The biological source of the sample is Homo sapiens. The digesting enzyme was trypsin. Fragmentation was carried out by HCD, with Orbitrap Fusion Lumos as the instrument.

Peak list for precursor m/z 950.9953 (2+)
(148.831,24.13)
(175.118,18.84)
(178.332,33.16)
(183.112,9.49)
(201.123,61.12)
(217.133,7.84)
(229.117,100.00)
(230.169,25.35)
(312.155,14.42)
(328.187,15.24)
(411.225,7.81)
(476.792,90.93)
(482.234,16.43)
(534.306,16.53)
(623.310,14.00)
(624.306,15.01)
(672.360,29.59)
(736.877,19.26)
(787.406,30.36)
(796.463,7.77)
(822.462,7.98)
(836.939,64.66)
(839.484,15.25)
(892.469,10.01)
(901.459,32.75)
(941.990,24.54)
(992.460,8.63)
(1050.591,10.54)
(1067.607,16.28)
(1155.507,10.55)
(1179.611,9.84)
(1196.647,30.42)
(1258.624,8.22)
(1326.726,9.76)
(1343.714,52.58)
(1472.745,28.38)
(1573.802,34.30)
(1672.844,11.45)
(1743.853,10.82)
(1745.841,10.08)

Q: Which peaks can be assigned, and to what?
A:
m/z 175.118: y1 +R
m/z 482.234: y4 +SGY
m/z 839.484: y5 +K(+229.16)
m/z 1067.607: y7 +DI
m/z 534.306: y7 2+
m/z 1196.647: y8 +E
m/z 1343.714: y9 +F
m/z 672.360: y9 2+
m/z 1472.745: y10 +E
m/z 736.877: y10 2+
m/z 1573.802: y11 +T
m/z 787.406: y11 2+
m/z 836.939: y12 2+ +V
m/z 901.459: y13 2+ +E
m/z 229.117: b2 +VE
m/z 328.187: b3 +V
m/z 822.462: y5-NH3
m/z 1179.611: y8-NH3
m/z 411.225: b4-H2O
m/z 201.123: a2
m/z 941.990: p-H2O 2+
m/z 230.169: cleaved tag

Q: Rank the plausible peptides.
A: VEVTEFEDIK(+229.16)SGYR, 99%

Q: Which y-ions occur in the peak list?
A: y1, y4, y5, y7, y8, y9, y10, y11, y12 and y13.

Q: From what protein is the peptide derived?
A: Protein SET (SET, Q01105), residues 123 to 136; number of other genes with the same peptide: 1.

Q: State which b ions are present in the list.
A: b2 and b3.